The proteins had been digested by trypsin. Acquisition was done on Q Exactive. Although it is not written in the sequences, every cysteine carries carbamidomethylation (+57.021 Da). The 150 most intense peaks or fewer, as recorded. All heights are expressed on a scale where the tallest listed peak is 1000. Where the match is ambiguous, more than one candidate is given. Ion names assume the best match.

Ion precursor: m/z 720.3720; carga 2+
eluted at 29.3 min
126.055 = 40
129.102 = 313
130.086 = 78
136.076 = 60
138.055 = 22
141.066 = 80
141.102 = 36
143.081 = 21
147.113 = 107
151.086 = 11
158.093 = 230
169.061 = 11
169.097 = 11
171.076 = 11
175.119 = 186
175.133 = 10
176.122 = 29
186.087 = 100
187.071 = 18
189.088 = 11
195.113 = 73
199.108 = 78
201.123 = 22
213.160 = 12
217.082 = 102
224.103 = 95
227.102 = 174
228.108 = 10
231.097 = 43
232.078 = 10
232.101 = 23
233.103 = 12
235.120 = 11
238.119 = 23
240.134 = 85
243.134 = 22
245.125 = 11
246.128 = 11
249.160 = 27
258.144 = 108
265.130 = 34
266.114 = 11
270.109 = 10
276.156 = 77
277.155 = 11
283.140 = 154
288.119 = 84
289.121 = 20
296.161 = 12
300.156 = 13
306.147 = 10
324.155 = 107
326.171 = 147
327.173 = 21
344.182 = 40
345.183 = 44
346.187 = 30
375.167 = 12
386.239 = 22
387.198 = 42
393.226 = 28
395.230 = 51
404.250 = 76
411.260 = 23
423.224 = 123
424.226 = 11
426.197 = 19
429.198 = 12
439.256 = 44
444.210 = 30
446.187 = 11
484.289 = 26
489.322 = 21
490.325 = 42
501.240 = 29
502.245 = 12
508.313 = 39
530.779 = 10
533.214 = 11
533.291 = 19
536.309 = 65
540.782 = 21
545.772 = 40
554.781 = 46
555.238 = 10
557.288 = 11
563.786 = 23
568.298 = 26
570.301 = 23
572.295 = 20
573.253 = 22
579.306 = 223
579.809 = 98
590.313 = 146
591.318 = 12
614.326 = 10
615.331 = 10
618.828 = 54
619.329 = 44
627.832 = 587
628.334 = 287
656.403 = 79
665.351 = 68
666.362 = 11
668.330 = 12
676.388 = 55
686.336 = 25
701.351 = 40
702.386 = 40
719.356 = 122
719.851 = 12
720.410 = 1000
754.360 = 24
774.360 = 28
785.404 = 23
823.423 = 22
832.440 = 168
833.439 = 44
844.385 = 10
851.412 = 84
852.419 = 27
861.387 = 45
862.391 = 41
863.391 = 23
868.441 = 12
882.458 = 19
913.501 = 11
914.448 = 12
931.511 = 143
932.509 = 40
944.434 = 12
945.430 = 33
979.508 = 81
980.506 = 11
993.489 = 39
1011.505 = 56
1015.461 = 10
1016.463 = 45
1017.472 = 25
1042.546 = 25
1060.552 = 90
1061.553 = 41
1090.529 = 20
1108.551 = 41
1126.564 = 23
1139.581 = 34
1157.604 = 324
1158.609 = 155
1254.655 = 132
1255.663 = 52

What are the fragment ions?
{"129.102": "y1-H2O", "130.086": "y1-NH3", "141.102": "int(AP-CO)", "147.113": "y1", "158.093": "a2", "169.061": "b2-NH3", "169.097": "int(AP)", "186.087": "b2", "187.071": "int(EG)", "195.113": "int(PP)", "199.108": "int(PE-CO)", "213.160": "int(VI)", "227.102": "int(PE)", "228.108": "int(PE) M+1", "243.134": "int(IE)", "258.144": "y2-H2O", "265.130": "b3-H2O", "266.114": "b3-NH3", "276.156": "y2", "283.140": "b3", "300.156": "int(IEG)", "306.147": "int(PPE-H2O)", "324.155": "int(PPE)", "326.171": "int(PEV)", "327.173": "int(PEV) M+1", "386.239": "y3-H2O", "404.250": "y3", "423.224": "int(PPEV)", "424.226": "int(PPEV) M+1", "429.198": "int(IEGE)", "439.256": "int(PEVI)", "444.210": "int(EGEK)", "530.779": "y9^2+", "533.291": "y4", "536.309": "int(PPEVI)", "568.298": "int(PEVIE)", "570.301": "y10-H2O^2+", "579.306": "y10^2+", "579.809": "y10^2+ M+1", "590.313": "y5", "591.318": "y5 M+1", "618.828": "y11-H2O^2+", "619.329": "y11-H2O^2+ M+1", "627.832": "y11^2+", "628.334": "y11^2+ M+1", "665.351": "int(PPEVIE)", "701.351": "y6-H2O", "832.440": "y7", "833.439": "y7 M+1", "913.501": "y8-H2O", "931.511": "y8", "932.509": "y8 M+1", "1042.546": "y9-H2O", "1060.552": "y9", "1061.553": "y9 M+1", "1157.604": "y10", "1158.609": "y10 M+1", "1254.655": "y11", "1255.663": "y11 M+1"}

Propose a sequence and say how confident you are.
NAPPEVIEGEKEK (confident, 99%)

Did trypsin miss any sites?
1 altogether: after K11.

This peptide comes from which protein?
Valine--tRNA ligase (valS, Q73MZ2), residues 878 to 890.

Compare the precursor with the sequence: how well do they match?
The theoretical value, m/z 720.3725, yields a relative error of -0.6 ppm.

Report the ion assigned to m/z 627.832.
The signal at m/z 627.832 is annotated y11^2+: the last 11 residues (PPEVIEGEKEK), charge 2+.